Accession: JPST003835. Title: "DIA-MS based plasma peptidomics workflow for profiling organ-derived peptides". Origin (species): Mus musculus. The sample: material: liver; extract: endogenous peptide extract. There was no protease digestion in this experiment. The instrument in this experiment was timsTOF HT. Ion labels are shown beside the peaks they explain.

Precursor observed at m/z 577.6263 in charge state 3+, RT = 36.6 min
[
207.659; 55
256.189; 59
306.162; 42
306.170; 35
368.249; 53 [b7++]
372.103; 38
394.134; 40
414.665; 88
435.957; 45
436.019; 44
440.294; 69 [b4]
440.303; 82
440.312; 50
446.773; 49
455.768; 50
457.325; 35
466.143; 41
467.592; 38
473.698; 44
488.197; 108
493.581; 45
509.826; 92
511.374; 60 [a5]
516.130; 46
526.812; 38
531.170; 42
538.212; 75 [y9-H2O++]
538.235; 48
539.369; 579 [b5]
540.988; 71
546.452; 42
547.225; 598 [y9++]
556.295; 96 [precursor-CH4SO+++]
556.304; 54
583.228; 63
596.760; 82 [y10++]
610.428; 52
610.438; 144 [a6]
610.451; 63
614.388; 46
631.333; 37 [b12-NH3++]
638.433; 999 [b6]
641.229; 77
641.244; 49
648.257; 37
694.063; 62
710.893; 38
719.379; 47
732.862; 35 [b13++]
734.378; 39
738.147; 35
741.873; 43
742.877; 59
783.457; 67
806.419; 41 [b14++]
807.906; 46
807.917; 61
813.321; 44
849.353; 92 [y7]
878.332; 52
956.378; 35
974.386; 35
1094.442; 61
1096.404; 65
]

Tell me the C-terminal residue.
Threonine, written T.

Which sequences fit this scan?
GRLLVVPM[Oxidation]DGSHWFT
Reliability: 0.99

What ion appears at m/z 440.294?
The ion b4 accounts for m/z 440.294: the first 4 residues (GRLL), charge 1+.

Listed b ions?
b4, b5, b6, b7, b13 and b14.

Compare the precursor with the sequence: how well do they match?
The calculated m/z equals 577.6276; accordingly, the error equals -2.3 ppm.

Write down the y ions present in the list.
y7, y9 and y10.